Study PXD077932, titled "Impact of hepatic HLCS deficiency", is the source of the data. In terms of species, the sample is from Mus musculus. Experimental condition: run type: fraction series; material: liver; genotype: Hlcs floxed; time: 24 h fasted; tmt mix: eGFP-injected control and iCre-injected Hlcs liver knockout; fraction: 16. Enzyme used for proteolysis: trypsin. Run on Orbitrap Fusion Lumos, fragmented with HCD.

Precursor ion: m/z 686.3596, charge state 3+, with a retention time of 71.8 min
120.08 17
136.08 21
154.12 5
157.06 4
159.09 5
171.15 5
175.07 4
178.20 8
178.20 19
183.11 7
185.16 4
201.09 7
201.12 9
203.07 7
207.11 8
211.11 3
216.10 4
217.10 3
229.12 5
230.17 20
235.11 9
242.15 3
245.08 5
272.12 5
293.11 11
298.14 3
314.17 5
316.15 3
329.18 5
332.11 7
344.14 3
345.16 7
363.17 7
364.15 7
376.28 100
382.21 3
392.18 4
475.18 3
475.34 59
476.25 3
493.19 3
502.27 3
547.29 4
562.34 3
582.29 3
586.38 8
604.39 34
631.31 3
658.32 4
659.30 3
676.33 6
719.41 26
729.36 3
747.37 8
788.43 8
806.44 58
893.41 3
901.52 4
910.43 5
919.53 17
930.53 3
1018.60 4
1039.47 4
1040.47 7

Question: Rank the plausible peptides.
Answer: FSQLAEAYEVLSDEVK(tmt)
Chance of being right: 99%

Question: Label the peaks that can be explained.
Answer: 376.28 y1, 475.34 y2, 806.44 y5, 604.39 y3, 719.41 y4, 136.08 imm. Y, 230.17 cleaved tag, 120.08 imm. F, 919.53 y6, 293.11 internal YE, 201.12 internal LS, 235.11 b2, 747.37 b7, 788.43 y5-H2O, 586.38 y3-H2O, 207.11 a2, 364.15 internal EAY, 345.16 b3-H2O, 203.07 internal SD, 201.09 internal AE, 363.17 b3, 183.11 internal LS-H2O, 332.11 internal SDE, 676.33 b6, 245.08 internal DE, 229.12 internal EV, 272.12 internal AEA, 329.18 internal SQL, 314.17 internal LAE, 910.43 b8, 216.10 internal SQ, 1039.47 b9, 658.32 b6-H2O, 392.18 internal YEV, 901.52 y6-H2O, 1018.60 y7, 175.07 internal SD-CO, 547.29 b5, 476.25 b4, 344.14 internal DEV, 316.15 internal LSD, 242.15 internal QL, 493.19 internal EAYE, 217.10 b2-H2O, 659.30 b6-NH3, 729.36 b7-H2O, 211.11 internal EV-H2O, 298.14 internal LSD-H2O